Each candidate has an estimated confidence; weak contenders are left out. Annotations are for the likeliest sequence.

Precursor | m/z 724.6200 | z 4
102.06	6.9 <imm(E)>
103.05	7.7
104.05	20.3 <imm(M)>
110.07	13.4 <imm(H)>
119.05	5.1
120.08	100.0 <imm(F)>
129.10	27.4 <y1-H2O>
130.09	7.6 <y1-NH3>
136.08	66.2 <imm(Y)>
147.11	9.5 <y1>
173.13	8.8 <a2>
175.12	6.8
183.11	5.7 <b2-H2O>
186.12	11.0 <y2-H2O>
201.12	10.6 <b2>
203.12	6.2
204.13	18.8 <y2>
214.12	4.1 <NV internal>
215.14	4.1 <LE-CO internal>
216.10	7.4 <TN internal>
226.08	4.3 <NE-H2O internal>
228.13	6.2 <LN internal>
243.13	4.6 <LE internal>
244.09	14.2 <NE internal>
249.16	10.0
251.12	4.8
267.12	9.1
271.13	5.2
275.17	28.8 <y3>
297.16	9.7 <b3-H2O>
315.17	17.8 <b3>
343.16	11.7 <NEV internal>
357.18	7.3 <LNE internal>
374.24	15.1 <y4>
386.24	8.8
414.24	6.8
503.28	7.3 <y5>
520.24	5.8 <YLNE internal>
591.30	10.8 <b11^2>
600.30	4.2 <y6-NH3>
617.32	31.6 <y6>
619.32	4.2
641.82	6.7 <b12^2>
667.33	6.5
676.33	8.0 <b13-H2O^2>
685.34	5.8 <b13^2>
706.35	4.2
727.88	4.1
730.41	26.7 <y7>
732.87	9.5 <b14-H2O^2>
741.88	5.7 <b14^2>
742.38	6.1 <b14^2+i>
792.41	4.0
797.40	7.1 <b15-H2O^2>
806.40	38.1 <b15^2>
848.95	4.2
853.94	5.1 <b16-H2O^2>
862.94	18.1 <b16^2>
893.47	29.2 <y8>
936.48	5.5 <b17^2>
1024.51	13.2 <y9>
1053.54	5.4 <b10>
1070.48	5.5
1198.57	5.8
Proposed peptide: VTNVKDGTTHQTSLELFMYLNEVAGK
How sure: 99%
Precursor error: +0.9 ppm
Explained intensity: 86%
Bond coverage: 18 of 25
Source protein: Argininosuccinate synthase (ASS1, P00966)
Protein positions: 235-260
Stretches of unproven order: V1-T2, V4-H10

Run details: Taxonomy: Homo sapiens. Sample details: strain: ZR-75-1; material: cultured breast cancer cells; health: breast carcinoma cell line; method: label-free LC-MS/MS, Q Exactive. Proteolysis: trypsin. The peptide ions were fragmented by HCD.